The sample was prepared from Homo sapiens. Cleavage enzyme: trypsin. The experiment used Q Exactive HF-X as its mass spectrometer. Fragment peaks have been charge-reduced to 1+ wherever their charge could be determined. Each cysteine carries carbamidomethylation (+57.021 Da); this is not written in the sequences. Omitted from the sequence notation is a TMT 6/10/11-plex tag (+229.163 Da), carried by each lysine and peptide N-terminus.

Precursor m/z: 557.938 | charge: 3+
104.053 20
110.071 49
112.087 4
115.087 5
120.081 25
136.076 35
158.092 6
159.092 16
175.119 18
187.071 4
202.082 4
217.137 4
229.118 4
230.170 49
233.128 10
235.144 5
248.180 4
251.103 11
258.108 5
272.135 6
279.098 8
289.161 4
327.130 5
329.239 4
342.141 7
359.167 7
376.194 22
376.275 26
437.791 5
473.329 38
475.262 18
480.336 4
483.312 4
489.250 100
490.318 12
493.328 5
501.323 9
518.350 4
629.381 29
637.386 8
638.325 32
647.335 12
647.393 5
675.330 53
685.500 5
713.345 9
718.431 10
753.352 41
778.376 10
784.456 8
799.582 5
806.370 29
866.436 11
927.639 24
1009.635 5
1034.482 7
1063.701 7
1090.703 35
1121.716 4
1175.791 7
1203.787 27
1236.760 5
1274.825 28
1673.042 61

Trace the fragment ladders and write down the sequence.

The precursor has m/z 557.938 and charge 3+, which gives a neutral mass of 1670.792 Da.

y ions in order from the C-terminus, measured from water plus a proton (19.018):
y1 175.119: +156.101 = R
y2 289.161: +114.042 = N
y3 376.194: +87.033 = S
y4 475.262: +99.068 = V
y5 638.325: +163.063 = Y
y6 753.352: +115.027 = D
y7 866.436: +113.084 = L/I
Beyond the last y ion, up to the whole peptide (MH+): 805.36 = a gap (residues unknown)

Series: b; read from: N-terminus; start: a proton (1.007):
b 489.250: +488.243 = a mass that would fit C(+57.02) + V, or M + Q, after taking off the terminal +229.16
b 675.330: +186.080 = W
b 806.370: +131.040 = M
b 1034.482: +228.112 = a mass that would fit D + L/I, or E + V, or M + P

These singly charged ions give only part of the sequence: [488.243 Da]WMLDYVSNR. Any L could be I.

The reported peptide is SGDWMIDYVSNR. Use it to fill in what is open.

488.243: [TMT6plex]-SGD, 488.243 by calculation
The whole peptide comes to 1670.793 Da, against 1670.792 measured.

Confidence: 0.99
Assigned peaks:
ion	m/z
y1	175.119
y2	289.161
y3	376.194
y4	475.262
y5	638.325
y6	753.352
y7	866.436
b3	489.250
b4	675.330
b5	806.370
b7	1034.482
y1-NH3	158.092
y2-NH3	272.135
y3-NH3	359.167
a4	647.335
a5	778.376
SN internal	202.082
ID internal	229.118
DY-CO internal	251.103
DY internal	279.098
M immonium	104.053
R-NH3 immonium	112.087
Y immonium	136.076
W immonium	159.092
intact tag	230.170